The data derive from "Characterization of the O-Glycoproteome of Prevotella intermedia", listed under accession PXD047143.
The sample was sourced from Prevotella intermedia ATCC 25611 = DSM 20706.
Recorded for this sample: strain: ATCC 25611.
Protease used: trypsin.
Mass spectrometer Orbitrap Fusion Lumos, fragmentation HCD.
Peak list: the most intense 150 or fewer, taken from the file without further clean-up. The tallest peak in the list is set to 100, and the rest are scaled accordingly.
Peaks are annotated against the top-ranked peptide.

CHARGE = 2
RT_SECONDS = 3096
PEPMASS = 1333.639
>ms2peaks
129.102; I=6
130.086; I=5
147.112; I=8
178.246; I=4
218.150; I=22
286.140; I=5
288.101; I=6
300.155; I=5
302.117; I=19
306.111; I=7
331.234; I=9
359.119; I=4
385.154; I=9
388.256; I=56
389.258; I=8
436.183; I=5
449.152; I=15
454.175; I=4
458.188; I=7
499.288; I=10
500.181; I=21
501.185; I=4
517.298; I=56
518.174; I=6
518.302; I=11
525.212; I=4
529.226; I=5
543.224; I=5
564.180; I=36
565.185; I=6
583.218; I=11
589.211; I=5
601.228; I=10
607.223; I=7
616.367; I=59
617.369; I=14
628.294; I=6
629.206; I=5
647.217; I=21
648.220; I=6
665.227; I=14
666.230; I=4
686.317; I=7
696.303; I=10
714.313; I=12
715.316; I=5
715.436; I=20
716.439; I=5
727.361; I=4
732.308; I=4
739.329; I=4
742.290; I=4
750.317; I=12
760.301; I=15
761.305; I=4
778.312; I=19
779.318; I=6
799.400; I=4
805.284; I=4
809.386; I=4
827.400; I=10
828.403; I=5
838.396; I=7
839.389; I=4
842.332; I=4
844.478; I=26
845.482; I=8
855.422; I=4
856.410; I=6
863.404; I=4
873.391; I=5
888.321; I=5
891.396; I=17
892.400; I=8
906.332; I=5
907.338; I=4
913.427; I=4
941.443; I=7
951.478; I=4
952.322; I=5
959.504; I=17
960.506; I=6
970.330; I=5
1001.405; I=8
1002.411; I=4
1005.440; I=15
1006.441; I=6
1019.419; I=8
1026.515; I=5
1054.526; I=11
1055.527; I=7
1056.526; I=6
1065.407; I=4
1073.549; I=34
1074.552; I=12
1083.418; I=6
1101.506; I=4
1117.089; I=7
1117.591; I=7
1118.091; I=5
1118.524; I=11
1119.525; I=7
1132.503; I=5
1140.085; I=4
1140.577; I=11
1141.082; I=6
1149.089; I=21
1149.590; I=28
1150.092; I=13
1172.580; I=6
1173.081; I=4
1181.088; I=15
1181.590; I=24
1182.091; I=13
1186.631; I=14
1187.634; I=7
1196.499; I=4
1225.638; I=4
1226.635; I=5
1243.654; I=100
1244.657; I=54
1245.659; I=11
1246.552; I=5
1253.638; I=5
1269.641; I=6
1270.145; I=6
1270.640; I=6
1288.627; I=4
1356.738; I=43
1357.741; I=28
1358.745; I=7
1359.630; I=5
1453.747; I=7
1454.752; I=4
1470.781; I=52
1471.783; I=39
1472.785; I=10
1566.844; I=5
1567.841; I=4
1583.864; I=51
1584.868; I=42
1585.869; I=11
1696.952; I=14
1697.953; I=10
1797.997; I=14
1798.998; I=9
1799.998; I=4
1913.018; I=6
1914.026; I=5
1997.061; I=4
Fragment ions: 147.112 y1 +K; 218.150 y2 +A; 331.234 y3 +L; 388.256 y4 +G; 517.298 y5 +E; 616.367 y6 +V; 715.436 y7 +V; 844.478 y8 +E; 959.504 y9 +D; 1073.549 y10 +N; 1186.631 y11 +L; 1243.654 y12 +G; 1356.738 y13 +L; 1470.781 y14 +N; 1583.864 y15 +L; 1696.952 y16 +I; 1797.997 y17 +T; 1913.018 y18 +D; 1181.088 y22^2; 306.111 b3 +ASM[+15.9949]; 970.330 b9; 1083.418 b10 +I; 1196.499 b11 +L; 129.102 y1-H2O; 130.086 y1-NH3; 499.288 y5-H2O; 1225.638 y12-H2O; 1226.635 y12-NH3; 1453.747 y14-NH3; 1566.844 y15-NH3; 1172.580 y22-NH3^2; 288.101 b3-H2O; 385.154 b4-H2O; 805.284 b8-CH4SO; 906.332 b9-CH4SO; 952.322 b9-H2O; 1019.419 b10-CH4SO; 1065.407 b10-H2O; 1132.503 b11-CH4SO; 1246.552 b12-CH4SO; 1359.630 b13-CH4SO; 286.140 int VEG; 300.155 int EGL; 302.117 int M[+15.9949]PG; 359.119 int NDE; 449.152 int PGMM[+31.9898]; 458.188 int NDEV; 564.180 int PGMM[+31.9898]D; 665.227 int PGMM[+31.9898]DT; 389.258 y4 M+1; 518.302 y5 M+1; 565.185 int PGMM[+31.9898]D M+1; 617.369 y6 M+1; 666.230 int PGMM[+31.9898]DT M+1; 716.439 y7 M+1; 845.482 y8 M+1; 907.338 b9-CH4SO M+1; 960.506 y9 M+1; 1074.552 y10 M+1; 1173.081 y22-NH3^2 M+1; 1181.590 y22^2 M+1; 1182.091 y22^2 M+2; 1187.634 y11 M+1; 1244.657 y12 M+1; 1245.659 y12 M+2; 1357.741 y13 M+1; 1358.745 y13 M+2; 1454.752 y14-NH3 M+1; 1471.783 y14 M+1; 1472.785 y14 M+2; 1567.841 y15-NH3 M+1; 1584.868 y15 M+1; 1585.869 y15 M+2; 1697.953 y16 M+1; 1798.998 y17 M+1; 1799.998 y17 M+2; 1914.026 y18 M+1
Peptide: ASM[+15.9949]PGMM[+31.9898]DTILNLGLNDEVVEGLAK - 55%; or ASM[+15.9949]PGM[+31.9898]MDTILNLGLNDEVVEGLAK - 35%